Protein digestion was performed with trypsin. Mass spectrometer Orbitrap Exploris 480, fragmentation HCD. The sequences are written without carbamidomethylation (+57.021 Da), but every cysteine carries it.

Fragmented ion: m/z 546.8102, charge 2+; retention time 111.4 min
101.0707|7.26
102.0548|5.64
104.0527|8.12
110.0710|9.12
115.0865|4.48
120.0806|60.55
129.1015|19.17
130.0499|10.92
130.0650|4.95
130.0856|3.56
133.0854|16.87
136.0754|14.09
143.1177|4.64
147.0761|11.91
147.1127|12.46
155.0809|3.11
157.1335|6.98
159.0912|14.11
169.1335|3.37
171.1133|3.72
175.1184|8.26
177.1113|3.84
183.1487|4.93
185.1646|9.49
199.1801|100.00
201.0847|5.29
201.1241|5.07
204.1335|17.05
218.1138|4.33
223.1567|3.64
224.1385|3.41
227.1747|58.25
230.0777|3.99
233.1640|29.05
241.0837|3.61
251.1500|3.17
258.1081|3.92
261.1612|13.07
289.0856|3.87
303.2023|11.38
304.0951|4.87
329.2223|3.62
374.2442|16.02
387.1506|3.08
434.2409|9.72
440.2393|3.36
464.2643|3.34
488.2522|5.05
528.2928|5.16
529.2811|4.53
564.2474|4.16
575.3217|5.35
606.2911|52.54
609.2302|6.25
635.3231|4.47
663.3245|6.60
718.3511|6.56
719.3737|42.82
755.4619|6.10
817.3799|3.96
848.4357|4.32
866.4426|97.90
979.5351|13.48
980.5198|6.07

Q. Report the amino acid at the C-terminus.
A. K, that is, lysine.

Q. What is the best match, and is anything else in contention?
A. LLFLGDMVGK
Reliability: 99%

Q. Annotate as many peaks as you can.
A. immonium M = 104.0527; immonium F = 120.0806; y(1)-18 = 129.1015; y(1)-17 = 130.0856; int. LG-28 = 143.1177; y(1) = 147.1127; int. LG = 171.1133; a(2) = 199.1801; y(2) = 204.1335; b(2) = 227.1747; int. LF-28 = 233.1640; int. LF = 261.1612; y(3) = 303.2023; int. GDM = 304.0951; b(3) = 374.2442; y(4) = 434.2409; y(6) = 606.2911; y(7) = 719.3737; y(8)-18 = 848.4357; y(8) = 866.4426; y(9) = 979.5351

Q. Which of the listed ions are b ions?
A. b2 and b3.

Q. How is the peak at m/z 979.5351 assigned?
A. The ion at m/z 979.5351 is y(9), corresponding to the last 9 residues (LFLGDMVGK), charge 1+.